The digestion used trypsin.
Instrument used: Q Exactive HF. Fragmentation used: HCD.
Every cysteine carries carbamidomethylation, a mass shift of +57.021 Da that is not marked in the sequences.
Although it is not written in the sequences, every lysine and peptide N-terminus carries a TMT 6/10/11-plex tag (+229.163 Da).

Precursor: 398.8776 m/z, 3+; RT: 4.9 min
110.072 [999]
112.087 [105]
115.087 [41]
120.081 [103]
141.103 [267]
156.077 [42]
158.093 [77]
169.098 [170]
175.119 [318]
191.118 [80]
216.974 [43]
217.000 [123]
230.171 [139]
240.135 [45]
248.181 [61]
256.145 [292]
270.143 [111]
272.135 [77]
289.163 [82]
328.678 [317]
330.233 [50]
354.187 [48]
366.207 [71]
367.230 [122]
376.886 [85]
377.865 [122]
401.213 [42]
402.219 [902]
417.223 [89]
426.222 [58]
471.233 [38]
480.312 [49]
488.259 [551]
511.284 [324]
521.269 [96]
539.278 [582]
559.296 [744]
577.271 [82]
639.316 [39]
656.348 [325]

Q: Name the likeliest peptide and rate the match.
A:
1. GDHPAAQNR: almost certain

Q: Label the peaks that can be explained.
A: 175.119 (y1) | 289.163 (y2) | 417.223 (y3) | 488.259 (y4) | 559.296 (y5) | 656.348 (y6) | 328.678 (y6++) | 402.219 (b2) | 539.278 (b3) | 270.143 (b3++) | 354.187 (b5++) | 158.093 (y1-NH3) | 272.135 (y2-NH3) | 471.233 (y4-NH3) | 639.316 (y6-NH3) | 521.269 (b3-H2O) | 511.284 (a3) | 141.103 (internal-PA-CO) | 169.098 (internal-PA) | 240.135 (internal-PAA) | 110.072 (imm H) | 112.087 (imm R-NH3) | 230.171 (whole tag)

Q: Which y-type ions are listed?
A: y1, y2, y3, y4, y5 and y6.